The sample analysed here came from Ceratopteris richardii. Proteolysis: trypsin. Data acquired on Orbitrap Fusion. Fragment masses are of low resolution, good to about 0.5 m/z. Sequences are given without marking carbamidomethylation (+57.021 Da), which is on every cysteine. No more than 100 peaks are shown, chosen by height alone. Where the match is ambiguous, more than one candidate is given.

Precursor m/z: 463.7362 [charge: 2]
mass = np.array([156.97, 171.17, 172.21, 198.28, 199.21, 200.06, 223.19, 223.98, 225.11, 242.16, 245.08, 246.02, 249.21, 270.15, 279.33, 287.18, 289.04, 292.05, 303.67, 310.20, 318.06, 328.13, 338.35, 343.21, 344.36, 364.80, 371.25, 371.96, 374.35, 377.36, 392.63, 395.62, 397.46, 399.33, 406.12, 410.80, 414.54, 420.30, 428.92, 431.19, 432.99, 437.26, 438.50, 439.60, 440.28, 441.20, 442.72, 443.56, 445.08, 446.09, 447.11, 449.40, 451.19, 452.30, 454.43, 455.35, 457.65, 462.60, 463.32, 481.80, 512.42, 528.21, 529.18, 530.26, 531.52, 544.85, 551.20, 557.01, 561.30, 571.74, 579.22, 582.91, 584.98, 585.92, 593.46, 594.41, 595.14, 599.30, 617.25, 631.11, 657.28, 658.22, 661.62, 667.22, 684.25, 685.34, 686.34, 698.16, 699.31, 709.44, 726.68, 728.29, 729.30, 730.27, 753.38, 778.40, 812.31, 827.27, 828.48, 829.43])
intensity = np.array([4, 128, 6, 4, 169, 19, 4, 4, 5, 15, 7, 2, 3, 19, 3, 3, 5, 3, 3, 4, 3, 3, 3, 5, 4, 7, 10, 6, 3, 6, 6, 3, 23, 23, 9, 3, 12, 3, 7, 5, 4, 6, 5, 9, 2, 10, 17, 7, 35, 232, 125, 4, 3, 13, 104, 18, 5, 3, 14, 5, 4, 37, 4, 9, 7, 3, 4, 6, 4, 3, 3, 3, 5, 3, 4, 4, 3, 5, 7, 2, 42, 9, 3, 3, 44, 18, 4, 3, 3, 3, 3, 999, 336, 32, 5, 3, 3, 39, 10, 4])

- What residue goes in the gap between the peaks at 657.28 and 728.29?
  A difference of 71.01 is observed; it matches alanine (A), residue mass 71.04.

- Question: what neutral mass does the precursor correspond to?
  Result 925.458 Da; calc: (m/z − 1.00728) × 2.

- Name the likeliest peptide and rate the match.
  VVAEMSYK
Estimated confidence: 0.99

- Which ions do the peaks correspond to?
  397.46	y3+ +SYK
528.21	y4+ +M
657.28	y5+ +E
728.29	y6+ +A
827.27	y7+ +V
199.21	b2+ +VV
399.33	b4+ +AE
171.17	a2+
454.43	precursor-H2O++
529.18	y4+ M+1
658.22	y5+ M+1
729.30	y6+ M+1